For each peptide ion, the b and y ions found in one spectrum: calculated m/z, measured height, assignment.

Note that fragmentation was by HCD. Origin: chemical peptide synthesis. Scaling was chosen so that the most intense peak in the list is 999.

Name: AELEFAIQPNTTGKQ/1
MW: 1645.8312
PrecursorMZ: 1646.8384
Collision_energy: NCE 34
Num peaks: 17
147.076 35 y1
201.087 100 b2
275.171 69 y2
314.171 123 b3
332.193 140 y3
433.241 143 y4
443.214 187 b4
534.288 135 y5
590.282 133 b5
648.331 102 y6
661.319 382 b6
745.384 999 y7
774.403 95 b7
873.442 59 y8
986.527 54 y9
1057.564 35 y10
1204.632 31 y11

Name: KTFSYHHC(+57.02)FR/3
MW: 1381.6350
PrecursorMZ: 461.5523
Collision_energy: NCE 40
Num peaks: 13
175.119 552 y1
310.142 306 y4^2+
322.187 123 y2
378.672 389 y5^2+
460.203 62 y6^2+
482.218 587 y3
503.719 201 y7^2+
577.253 99 y8^2+
619.277 999 y4
627.777 76 y9^2+
756.336 361 y5
919.399 122 y6
1006.431 207 y7

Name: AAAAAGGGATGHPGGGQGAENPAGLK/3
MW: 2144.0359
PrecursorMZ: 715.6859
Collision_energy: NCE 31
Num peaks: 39
143.081 540 b2
147.113 55 y1
214.119 999 b3
260.197 43 y2
285.156 645 b4
317.218 106 y3
356.193 167 b5
388.255 15 y4
413.214 40 b6
470.236 19 b7
485.308 206 y5
527.257 21 b8
581.273 61 b16^2+
598.294 10 b9
599.351 86 y6
626.818 165 y14^2+
645.303 9 b17^2+
695.347 74 y15^2+
709.332 8 b19^2+
723.858 77 y16^2+
728.394 34 y7
774.382 118 y17^2+
799.431 15 y8
809.900 82 y18^2+
838.411 146 y19^2+
856.452 60 y9
866.922 275 y20^2+
893.422 18 b12
895.432 995 y21^2+
930.951 595 y22^2+
966.470 182 y23^2+
984.511 11 y10
1001.988 85 y24^2+
1041.532 15 y11
1098.554 19 y12
1155.575 39 y13
1252.628 441 y14
1389.687 9 y15
1446.708 16 y16

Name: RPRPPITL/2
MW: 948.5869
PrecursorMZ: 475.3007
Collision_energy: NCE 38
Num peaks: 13
132.102 357 y1
233.150 645 y2
254.161 478 b2
302.688 107 b5^2+
359.230 130 b6^2+
397.250 35 y7^2+
409.753 224 b7^2+
443.286 94 y4
540.339 628 y5
604.368 31 b5
696.440 92 y6
717.452 25 b6
793.493 999 y7

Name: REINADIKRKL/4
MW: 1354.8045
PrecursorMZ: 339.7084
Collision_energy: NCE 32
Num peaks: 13
132.102 72 y1
272.700 134 y4^2+
286.151 999 b2
329.242 443 y5^2+
386.756 191 y6^2+
399.235 275 b3
416.298 156 y3
422.274 213 y7^2+
479.296 111 y8^2+
513.278 69 b4
544.393 521 y4
657.477 208 y5
772.504 139 y6

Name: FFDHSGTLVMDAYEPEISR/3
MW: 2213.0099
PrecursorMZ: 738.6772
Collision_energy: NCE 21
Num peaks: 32
175.119 43 y1
262.151 74 y2
301.169 227 y5^2+
346.145 36 b6^2+
365.690 22 y6^2+
375.235 31 y3
447.222 77 y7^2+
453.211 43 b8^2+
482.740 17 y8^2+
502.745 148 b9^2+
540.254 18 y9^2+
568.266 52 b10^2+
601.330 999 y5
605.774 80 y10^2+
625.779 422 b11^2+
634.262 15 b5
661.298 311 b12^2+
730.373 616 y6
742.829 99 b13^2+
792.331 24 b7
807.351 168 b14^2+
893.436 499 y7
905.415 173 b8
976.940 20 b17^2+
1004.484 359 b9
1079.500 217 y9
1135.524 84 b10
1210.541 101 y10
1250.551 53 b11
1321.588 132 b12
1484.651 30 b13
1613.694 49 b14

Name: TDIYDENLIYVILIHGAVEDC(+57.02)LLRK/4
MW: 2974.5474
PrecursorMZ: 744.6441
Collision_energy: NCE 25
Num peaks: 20
217.082 440 b2
330.166 387 b3
493.229 58 b4
608.256 56 b5
633.689 195 y16^3+
649.338 133 y11^2+
671.384 139 y17^3+
705.880 200 y12^2+
747.093 100 y19^3+
762.422 260 y13^2+
790.107 119 y20^3+
818.964 317 y14^2+
828.449 364 y21^3+
868.498 306 y15^2+
882.804 691 y22^3+
908.480 153 b15^2+
920.498 326 y23^3+
950.030 999 y16^2+
964.426 99 b8
1006.572 494 y17^2+

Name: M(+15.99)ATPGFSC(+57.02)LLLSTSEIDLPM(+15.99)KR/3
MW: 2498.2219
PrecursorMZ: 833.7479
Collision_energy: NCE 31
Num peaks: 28
175.119 72 y1
219.080 999 b2
274.155 26 y4^2+
303.214 16 y2
320.127 340 b3
330.697 41 y5^2+
444.752 29 y7^2+
509.273 12 y8^2+
547.302 205 y4
552.790 13 y9^2+
603.313 14 y10^2+
621.270 12 b6
646.829 48 y11^2+
660.386 171 y5
703.371 37 y12^2+
759.913 35 y13^2+
896.471 24 y15^2+
939.987 58 y16^2+
1013.521 24 y17^2+
1017.540 51 y8
1042.032 44 y18^2+
1090.558 529 y19^2+
1104.572 88 y9
1141.082 48 y20^2+
1205.620 67 y10
1292.651 161 y11
1405.736 94 y12
1518.820 29 y13

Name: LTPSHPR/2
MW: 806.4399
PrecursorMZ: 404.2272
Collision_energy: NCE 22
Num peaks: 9
175.119 49 y1
215.139 278 b2
272.172 39 y2
297.161 999 y5^2+
347.685 71 y6^2+
409.231 21 y3
496.263 76 y4
593.315 535 y5
694.363 17 y6

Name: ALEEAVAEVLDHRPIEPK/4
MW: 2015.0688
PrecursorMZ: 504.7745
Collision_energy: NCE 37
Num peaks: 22
147.113 682 y1
185.128 356 b2
187.108 39 y3^2+
244.166 999 y2
314.171 86 b3
438.756 372 y7^2+
443.214 117 b4
496.270 167 y8^2+
514.251 87 b5
552.812 253 y9^2+
583.345 166 y5
602.346 290 y10^2+
613.319 63 b6
666.867 305 y11^2+
684.356 53 b7
702.386 788 y12^2+
739.446 111 y6
751.920 93 y13^2+
787.438 115 y14^2+
876.505 373 y7
991.532 188 y8
1104.616 118 y9

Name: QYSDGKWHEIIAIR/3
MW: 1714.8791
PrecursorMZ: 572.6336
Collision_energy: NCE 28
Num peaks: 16
175.119 449 y1
288.203 53 y2
292.129 56 b2
359.240 167 y3
426.259 156 y7^2+
472.324 331 y4
519.298 125 y8^2+
585.408 524 y5
611.856 337 y10^2+
669.370 245 y11^2+
712.886 999 y12^2+
714.451 385 y6
714.849 61 b12^2+
771.391 48 b13^2+
851.510 176 y7
1037.589 82 y8